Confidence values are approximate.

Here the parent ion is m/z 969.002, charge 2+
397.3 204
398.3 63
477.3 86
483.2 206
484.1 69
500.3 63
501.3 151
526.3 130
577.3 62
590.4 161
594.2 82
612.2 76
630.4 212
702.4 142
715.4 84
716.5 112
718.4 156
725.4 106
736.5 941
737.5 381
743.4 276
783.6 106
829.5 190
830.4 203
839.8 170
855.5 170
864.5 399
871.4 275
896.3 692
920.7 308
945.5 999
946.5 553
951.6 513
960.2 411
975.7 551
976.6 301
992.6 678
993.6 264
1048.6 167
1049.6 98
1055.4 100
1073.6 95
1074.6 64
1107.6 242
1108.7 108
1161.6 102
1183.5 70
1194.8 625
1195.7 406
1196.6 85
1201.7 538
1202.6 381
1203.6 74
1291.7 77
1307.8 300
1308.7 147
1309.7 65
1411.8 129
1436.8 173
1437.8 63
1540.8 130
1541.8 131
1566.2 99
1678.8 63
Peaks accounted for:
397.3	y3 +HIK
526.3	y4 +E
736.5	y6 +PI
864.5	y7 +K
992.6	y8 +Q
1107.6	y9 +D
1194.8	y10 +S
1307.8	y11 +I
1436.8	y12 +E
783.6	y13^2 +E
501.3	b4
630.4	b5 +E
743.4	b6 +I
830.4	b7 +S
945.5	b8 +D
1073.6	b9 +Q
1201.7	b10 +K
1411.8	b12 +PI
1540.8	b13 +E
483.2	b4-H2O
612.2	b5-H2O
725.4	b6-H2O
1055.4	b9-H2O
1183.5	b10-H2O
715.4	a6
960.2	p-H2O^2
398.3	y3 iso1
737.5	y6 iso1
946.5	b8 iso1
993.6	y8 iso1
1074.6	b9 iso1
1108.7	y9 iso1
1195.7	y10 iso1
1202.6	b10 iso1
1308.7	y11 iso1
1437.8	y12 iso1
1541.8	b13 iso1
Best match: [+27.9949]-SQKEEISDQKPIEHIK
Assignment confidence: 0.50
Not ruled out: S[+27.9949]QKEEISDQKPIEHIK - 0.35
These differ only in where the modification sits.
Source protein: SWI/SNF complex subunit SWI3 (SWI3, P32591) | Measured neutral mass: 1935.989 Da

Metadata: Source species: Saccharomyces cerevisiae. Sample conditions: material: Snf2-GFP affinity purification; extract: GFP nanobody pull-down, in-gel trypsin digest. The peptides come from proteins digested with trypsin. The instrument used was Orbitrap Fusion. The fragment scans are low resolution (about ±0.5 m/z).